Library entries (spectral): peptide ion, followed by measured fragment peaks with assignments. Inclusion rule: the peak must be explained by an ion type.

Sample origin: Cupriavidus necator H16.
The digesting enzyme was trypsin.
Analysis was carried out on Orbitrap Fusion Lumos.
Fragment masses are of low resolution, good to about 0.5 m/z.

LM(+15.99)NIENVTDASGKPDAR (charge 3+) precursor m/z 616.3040
175.00 200 <y1>
228.09 376 <y2-H2O>
246.09 999 <y2>
261.11 229 <b2>
339.90 285 <y10^3>
458.15 753 <y4>
509.25 299 <y10^2>
643.32 270 <y6>
680.15 912 <y13^2>
730.26 295 <y7>
793.60 454 <y15^2>
801.21 415 <y8 or b15^2>
1017.23 662 <y10>
Match confidence: near certain, 99%